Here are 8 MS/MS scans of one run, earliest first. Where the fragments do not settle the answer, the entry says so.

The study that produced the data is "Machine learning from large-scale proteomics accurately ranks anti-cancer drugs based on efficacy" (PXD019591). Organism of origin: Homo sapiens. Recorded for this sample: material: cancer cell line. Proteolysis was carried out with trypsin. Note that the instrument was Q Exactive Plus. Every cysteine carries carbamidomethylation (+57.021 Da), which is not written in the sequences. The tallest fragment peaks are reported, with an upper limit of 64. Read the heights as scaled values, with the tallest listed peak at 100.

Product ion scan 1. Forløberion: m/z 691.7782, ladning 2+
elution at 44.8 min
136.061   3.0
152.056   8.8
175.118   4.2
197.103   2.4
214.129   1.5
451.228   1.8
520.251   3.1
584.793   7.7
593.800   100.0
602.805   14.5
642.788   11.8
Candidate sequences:
  GRLGS(+79.97)VDS(+79.97)FER [high]
Annotation:
136.061   3.0 unknown
152.056   8.8 unknown
175.118   4.2 y1
197.103   2.4 b2-NH3
214.129   1.5 b2
451.228   1.8 y3
520.251   3.1 y4-H3PO4
584.793   7.7 unknown
593.800   100.0 unknown
602.805   14.5 unknown
642.788   11.8 p-H3PO4(2+)

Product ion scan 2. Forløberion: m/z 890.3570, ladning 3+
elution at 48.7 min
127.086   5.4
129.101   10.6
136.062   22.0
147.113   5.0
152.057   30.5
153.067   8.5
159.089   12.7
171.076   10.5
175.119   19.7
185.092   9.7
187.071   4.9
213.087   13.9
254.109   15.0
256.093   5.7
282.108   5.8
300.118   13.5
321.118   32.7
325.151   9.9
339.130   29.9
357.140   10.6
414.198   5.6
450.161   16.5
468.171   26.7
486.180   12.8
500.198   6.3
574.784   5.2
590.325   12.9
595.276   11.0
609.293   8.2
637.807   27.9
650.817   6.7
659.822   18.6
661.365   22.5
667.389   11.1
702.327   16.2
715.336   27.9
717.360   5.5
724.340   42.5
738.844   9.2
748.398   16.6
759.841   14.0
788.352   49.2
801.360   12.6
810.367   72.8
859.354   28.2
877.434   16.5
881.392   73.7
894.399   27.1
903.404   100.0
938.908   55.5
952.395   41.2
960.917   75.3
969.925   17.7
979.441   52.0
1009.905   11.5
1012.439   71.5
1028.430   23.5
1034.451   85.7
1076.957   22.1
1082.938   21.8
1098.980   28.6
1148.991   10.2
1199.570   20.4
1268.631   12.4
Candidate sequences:
  EGSTEFDWGDETS(+79.97)RDSEASSVAAR [high]
  EGSTEFDWGDET(+79.97)SRDSEASSVAAR [very low]
Positional isomers that this scan does not fully resolve.
Annotation, assuming the first:
127.086   5.4 unknown
129.101   10.6 unknown
136.062   22.0 unknown
147.113   5.0 unknown
152.057   30.5 unknown
153.067   8.5 unknown
159.089   12.7 imm. W
171.076   10.5 unknown
175.119   19.7 y1
185.092   9.7 unknown
187.071   4.9 b2
213.087   13.9 unknown
254.109   15.0 unknown
256.093   5.7 b3-H2O
282.108   5.8 unknown
300.118   13.5 unknown
321.118   32.7 unknown
325.151   9.9 unknown
339.130   29.9 unknown
357.140   10.6 b4-H2O
414.198   5.6 unknown
450.161   16.5 unknown
468.171   26.7 unknown
486.180   12.8 b5-H2O
500.198   6.3 unknown
574.784   5.2 y11(2+)
590.325   12.9 y6
595.276   11.0 unknown
609.293   8.2 y12-H3PO4(2+)
637.807   27.9 unknown
650.817   6.7 unknown
659.822   18.6 y13-H3PO4(2+)
661.365   22.5 y7
667.389   11.1 unknown
702.327   16.2 unknown
715.336   27.9 unknown
717.360   5.5 unknown
724.340   42.5 y14-H3PO4(2+)
738.844   9.2 unknown
748.398   16.6 unknown
759.841   14.0 unknown
788.352   49.2 unknown
801.360   12.6 unknown
810.367   72.8 y16-H3PO4(2+)
859.354   28.2 y16(2+)
877.434   16.5 y9
881.392   73.7 unknown
894.399   27.1 unknown
903.404   100.0 y17-H3PO4(2+)
938.908   55.5 unknown
952.395   41.2 y17(2+)
960.917   75.3 y18-H3PO4(2+)
969.925   17.7 unknown
979.441   52.0 unknown
1009.905   11.5 y18(2+)
1012.439   71.5 unknown
1028.430   23.5 unknown
1034.451   85.7 y19-H3PO4(2+)
1076.957   22.1 unknown
1082.938   21.8 unknown
1098.980   28.6 y20-H3PO4(2+)
1148.991   10.2 unknown
1199.570   20.4 unknown
1268.631   12.4 unknown

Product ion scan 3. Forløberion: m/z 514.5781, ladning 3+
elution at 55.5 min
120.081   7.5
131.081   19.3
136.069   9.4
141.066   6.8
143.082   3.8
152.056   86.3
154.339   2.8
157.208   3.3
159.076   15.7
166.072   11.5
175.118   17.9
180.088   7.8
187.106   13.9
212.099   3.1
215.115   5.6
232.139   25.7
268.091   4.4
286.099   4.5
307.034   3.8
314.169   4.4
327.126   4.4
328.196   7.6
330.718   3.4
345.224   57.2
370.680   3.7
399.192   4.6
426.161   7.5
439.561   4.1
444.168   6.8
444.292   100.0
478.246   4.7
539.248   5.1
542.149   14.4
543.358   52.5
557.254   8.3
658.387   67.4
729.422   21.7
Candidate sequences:
  SAS(+79.97)TDLGTADVVLGR [low]
  SAST(+79.97)DLGTADVVLGR [very low]
  S(+79.97)ASTDLGTADVVLGR [very low]
Positional isomers that this scan does not fully resolve.
Annotation, assuming the first:
120.081   7.5 unknown
131.081   19.3 a2
136.069   9.4 unknown
141.066   6.8 b2-H2O
143.082   3.8 unknown
152.056   86.3 unknown
154.339   2.8 unknown
157.208   3.3 unknown
159.076   15.7 b2
166.072   11.5 unknown
175.118   17.9 y1
180.088   7.8 unknown
187.106   13.9 unknown
212.099   3.1 unknown
215.115   5.6 y2-NH3
232.139   25.7 y2
268.091   4.4 unknown
286.099   4.5 unknown
307.034   3.8 unknown
314.169   4.4 int(DVV)
327.126   4.4 unknown
328.196   7.6 y3-NH3
330.718   3.4 unknown
345.224   57.2 y3
370.680   3.7 unknown
399.192   4.6 unknown
426.161   7.5 unknown
439.561   4.1 unknown
444.168   6.8 b5-H3PO4
444.292   100.0 y4
478.246   4.7 unknown
539.248   5.1 unknown
542.149   14.4 b5
543.358   52.5 y5
557.254   8.3 b6-H3PO4
658.387   67.4 y6
729.422   21.7 y7

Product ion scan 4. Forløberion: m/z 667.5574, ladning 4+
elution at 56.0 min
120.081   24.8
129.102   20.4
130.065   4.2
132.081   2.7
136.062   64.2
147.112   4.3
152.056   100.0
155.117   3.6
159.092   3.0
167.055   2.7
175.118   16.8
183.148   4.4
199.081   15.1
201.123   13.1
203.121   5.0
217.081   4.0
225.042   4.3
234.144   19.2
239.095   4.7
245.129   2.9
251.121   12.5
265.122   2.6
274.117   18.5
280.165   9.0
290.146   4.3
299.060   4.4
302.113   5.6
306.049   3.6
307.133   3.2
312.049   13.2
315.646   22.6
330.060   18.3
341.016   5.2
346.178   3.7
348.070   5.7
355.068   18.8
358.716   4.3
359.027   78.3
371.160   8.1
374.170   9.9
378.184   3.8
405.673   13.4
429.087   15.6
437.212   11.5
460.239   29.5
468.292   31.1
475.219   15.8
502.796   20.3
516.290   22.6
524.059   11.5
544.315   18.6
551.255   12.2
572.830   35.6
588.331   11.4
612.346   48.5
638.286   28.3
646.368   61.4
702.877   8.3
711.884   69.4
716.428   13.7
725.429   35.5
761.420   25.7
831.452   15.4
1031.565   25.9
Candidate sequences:
  TPFECS(+79.97)QSEVMFLSLDKKPESK [low]
  TPFECSQS(+79.97)EVMFLSLDKKPESK [very low]
  T(+79.97)PFECSQSEVMFLSLDKKPESK [very low]
Positional isomers that this scan does not fully resolve.
Annotation, assuming the first:
120.081   24.8 imm. F
129.102   20.4 y1-H2O
130.065   4.2 unknown
132.081   2.7 unknown
136.062   64.2 unknown
147.112   4.3 y1
152.056   100.0 unknown
155.117   3.6 unknown
159.092   3.0 unknown
167.055   2.7 unknown
175.118   16.8 unknown
183.148   4.4 unknown
199.081   15.1 unknown
201.123   13.1 unknown
203.121   5.0 unknown
217.081   4.0 unknown
225.042   4.3 unknown
234.144   19.2 y2
239.095   4.7 unknown
245.129   2.9 unknown
251.121   12.5 unknown
265.122   2.6 unknown
274.117   18.5 unknown
280.165   9.0 unknown
290.146   4.3 unknown
299.060   4.4 unknown
302.113   5.6 unknown
306.049   3.6 unknown
307.133   3.2 unknown
312.049   13.2 unknown
315.646   22.6 unknown
330.060   18.3 unknown
341.016   5.2 unknown
346.178   3.7 b3
348.070   5.7 unknown
355.068   18.8 unknown
358.716   4.3 y6(2+)
359.027   78.3 unknown
371.160   8.1 unknown
374.170   9.9 int(PFE)
378.184   3.8 int(VMF)
405.673   13.4 unknown
429.087   15.6 unknown
437.212   11.5 unknown
460.239   29.5 y4
468.292   31.1 unknown
475.219   15.8 b4
502.796   20.3 unknown
516.290   22.6 y9(2+)
524.059   11.5 unknown
544.315   18.6 unknown
551.255   12.2 unknown
572.830   35.6 y10(2+)
588.331   11.4 y5
612.346   48.5 unknown
638.286   28.3 unknown
646.368   61.4 y11(2+)
702.877   8.3 y12-H2O(2+)
711.884   69.4 y12(2+)
716.428   13.7 y6
725.429   35.5 unknown
761.420   25.7 y13(2+)
831.452   15.4 y7
1031.565   25.9 y9

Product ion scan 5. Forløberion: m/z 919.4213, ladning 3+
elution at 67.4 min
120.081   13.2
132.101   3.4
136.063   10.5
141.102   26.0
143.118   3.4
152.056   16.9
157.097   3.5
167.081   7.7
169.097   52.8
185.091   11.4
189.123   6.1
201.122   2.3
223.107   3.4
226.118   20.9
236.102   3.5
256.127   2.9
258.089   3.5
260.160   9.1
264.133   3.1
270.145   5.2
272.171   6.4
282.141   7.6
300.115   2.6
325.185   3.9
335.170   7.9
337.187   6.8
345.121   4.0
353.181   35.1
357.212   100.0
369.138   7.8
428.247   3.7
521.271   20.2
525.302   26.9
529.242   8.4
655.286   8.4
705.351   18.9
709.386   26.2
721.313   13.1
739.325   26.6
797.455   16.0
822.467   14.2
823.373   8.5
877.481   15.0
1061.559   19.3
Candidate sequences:
  STSPSDSLPCSLAGS(+79.97)PAPSPAPSPAPAGL [moderate]
  STSPSDSLPCS(+79.97)LAGSPAPSPAPSPAPAGL [very low]
Positional isomers that this scan does not fully resolve.
Annotation, assuming the first:
120.081   13.2 unknown
132.101   3.4 y1
136.063   10.5 unknown
141.102   26.0 unknown
143.118   3.4 unknown
152.056   16.9 unknown
157.097   3.5 unknown
167.081   7.7 unknown
169.097   52.8 unknown
185.091   11.4 unknown
189.123   6.1 y2
201.122   2.3 unknown
223.107   3.4 unknown
226.118   20.9 int(PAG)
236.102   3.5 unknown
256.127   2.9 int(APS)
258.089   3.5 unknown
260.160   9.1 y3
264.133   3.1 unknown
270.145   5.2 unknown
272.171   6.4 unknown
282.141   7.6 unknown
300.115   2.6 int(PSD)
325.185   3.9 unknown
335.170   7.9 unknown
337.187   6.8 int(PAPA)
345.121   4.0 int(PCS)
353.181   35.1 int(PAPS)
357.212   100.0 y4
369.138   7.8 unknown
428.247   3.7 y5
521.271   20.2 int(PAPSPA)
525.302   26.9 y6
529.242   8.4 int(PCSLA)
655.286   8.4 unknown
705.351   18.9 unknown
709.386   26.2 y8
721.313   13.1 unknown
739.325   26.6 unknown
797.455   16.0 unknown
822.467   14.2 unknown
823.373   8.5 unknown
877.481   15.0 y10
1061.559   19.3 y12

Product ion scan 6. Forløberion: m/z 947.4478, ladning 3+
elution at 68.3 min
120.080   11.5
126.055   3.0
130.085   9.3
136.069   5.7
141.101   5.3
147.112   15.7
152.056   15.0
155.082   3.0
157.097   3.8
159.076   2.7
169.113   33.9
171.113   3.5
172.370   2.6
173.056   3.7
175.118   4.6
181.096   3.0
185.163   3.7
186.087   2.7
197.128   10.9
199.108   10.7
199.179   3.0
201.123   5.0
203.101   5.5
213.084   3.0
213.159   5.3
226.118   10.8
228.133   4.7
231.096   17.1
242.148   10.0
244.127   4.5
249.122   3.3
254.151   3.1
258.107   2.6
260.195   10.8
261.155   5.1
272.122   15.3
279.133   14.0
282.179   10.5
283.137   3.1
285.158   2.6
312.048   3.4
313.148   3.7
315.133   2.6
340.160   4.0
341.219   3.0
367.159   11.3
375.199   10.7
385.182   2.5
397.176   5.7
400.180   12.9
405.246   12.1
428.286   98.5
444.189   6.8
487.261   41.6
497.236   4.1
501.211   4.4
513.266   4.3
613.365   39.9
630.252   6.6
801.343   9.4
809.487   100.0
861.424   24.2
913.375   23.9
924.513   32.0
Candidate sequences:
  TEFTQGMILPTMNGES(+79.97)VDPVGQPALK [moderate]
  TEFTQGMILPT(+79.97)MNGESVDPVGQPALK [very low]
Positional isomers that this scan does not fully resolve.
Annotation, assuming the first:
120.080   11.5 imm. F
126.055   3.0 unknown
130.085   9.3 y1-NH3
136.069   5.7 unknown
141.101   5.3 unknown
147.112   15.7 y1
152.056   15.0 unknown
155.082   3.0 unknown
157.097   3.8 int(VG)
159.076   2.7 unknown
169.113   33.9 unknown
171.113   3.5 int(PT-CO)
172.370   2.6 unknown
173.056   3.7 unknown
175.118   4.6 unknown
181.096   3.0 int(PT-H2O)
185.163   3.7 unknown
186.087   2.7 int(QG)
197.128   10.9 int(PV)
199.108   10.7 int(PT)
199.179   3.0 unknown
201.123   5.0 unknown
203.101   5.5 a2
213.084   3.0 b2-H2O
213.159   5.3 unknown
226.118   10.8 int(QP)
228.133   4.7 unknown
231.096   17.1 b2
242.148   10.0 unknown
244.127   4.5 unknown
249.122   3.3 int(FT)
254.151   3.1 int(PVG)
258.107   2.6 unknown
260.195   10.8 y2
261.155   5.1 unknown
272.122   15.3 unknown
279.133   14.0 unknown
282.179   10.5 int(PAL)
283.137   3.1 int(GQP)
285.158   2.6 unknown
312.048   3.4 unknown
313.148   3.7 unknown
315.133   2.6 unknown
340.160   4.0 unknown
341.219   3.0 unknown
367.159   11.3 unknown
375.199   10.7 unknown
385.182   2.5 unknown
397.176   5.7 unknown
400.180   12.9 unknown
405.246   12.1 y8(2+)
428.286   98.5 y4
444.189   6.8 int(PTMN)
487.261   41.6 unknown
497.236   4.1 unknown
501.211   4.4 int(PTMNG)
513.266   4.3 unknown
613.365   39.9 y6
630.252   6.6 int(PTMNGE)
801.343   9.4 unknown
809.487   100.0 y8
861.424   24.2 y17-H3PO4(2+)
913.375   23.9 unknown
924.513   32.0 y9

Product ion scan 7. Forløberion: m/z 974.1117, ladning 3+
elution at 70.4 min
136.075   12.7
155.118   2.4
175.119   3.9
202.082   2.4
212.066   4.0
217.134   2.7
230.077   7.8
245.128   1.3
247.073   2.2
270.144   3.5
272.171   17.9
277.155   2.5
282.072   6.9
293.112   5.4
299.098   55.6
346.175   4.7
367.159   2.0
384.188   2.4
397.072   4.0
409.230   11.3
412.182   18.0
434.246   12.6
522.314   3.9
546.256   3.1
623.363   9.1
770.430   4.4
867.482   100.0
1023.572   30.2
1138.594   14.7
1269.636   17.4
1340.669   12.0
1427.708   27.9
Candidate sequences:
  NDS(+79.97)IYEASSLYGISAMDGVPFTLHPR [high]
  NDSIYEASS(+79.97)LYGISAMDGVPFTLHPR [very low]
  NDSIYEAS(+79.97)SLYGISAMDGVPFTLHPR [very low]
Positional isomers that this scan does not fully resolve.
Annotation, assuming the first:
136.075   12.7 imm. Y
155.118   2.4 unknown
175.119   3.9 y1
202.082   2.4 a2
212.066   4.0 b2-H2O
217.134   2.7 int(PF-CO)
230.077   7.8 b2
245.128   1.3 int(PF)
247.073   2.2 int(MD)
270.144   3.5 unknown
272.171   17.9 y2
277.155   2.5 int(IY)
282.072   6.9 unknown
293.112   5.4 int(YE)
299.098   55.6 b3-H3PO4
346.175   4.7 int(PFT)
367.159   2.0 unknown
384.188   2.4 unknown
397.072   4.0 b3
409.230   11.3 y3
412.182   18.0 b4-H3PO4
434.246   12.6 y7(2+)
522.314   3.9 y4
546.256   3.1 unknown
623.363   9.1 y5
770.430   4.4 y6
867.482   100.0 y7
1023.572   30.2 y9
1138.594   14.7 y10
1269.636   17.4 y11
1340.669   12.0 y12
1427.708   27.9 y13

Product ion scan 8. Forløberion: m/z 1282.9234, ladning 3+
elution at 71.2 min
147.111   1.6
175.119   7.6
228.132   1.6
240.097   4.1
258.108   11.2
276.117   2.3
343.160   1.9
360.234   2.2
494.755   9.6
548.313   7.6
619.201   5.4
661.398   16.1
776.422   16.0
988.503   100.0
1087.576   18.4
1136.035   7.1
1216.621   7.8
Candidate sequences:
  SSTMNDLVQSMVLAGQWTGS(+79.97)TENLEVPDDISTGKR [very low]
  SSTMNDLVQS(+79.97)MVLAGQWTGSTENLEVPDDISTGKR [very low]
  SSTMNDLVQSMVLAGQWTGST(+79.97)ENLEVPDDISTGKR [very low]
  SSTMNDLVQSMVLAGQWT(+79.97)GSTENLEVPDDISTGKR [very low]
Positional isomers that this scan does not fully resolve.
Annotation, assuming the first:
147.111   1.6 unknown
175.119   7.6 y1
228.132   1.6 int(VQ)
240.097   4.1 unknown
258.108   11.2 b3-H2O
276.117   2.3 b3
343.160   1.9 int(NDL)
360.234   2.2 y3
494.755   9.6 y9(2+)
548.313   7.6 y5
619.201   5.4 b6-NH3
661.398   16.1 y6
776.422   16.0 y7
988.503   100.0 y9
1087.576   18.4 y10
1136.035   7.1 unknown
1216.621   7.8 y11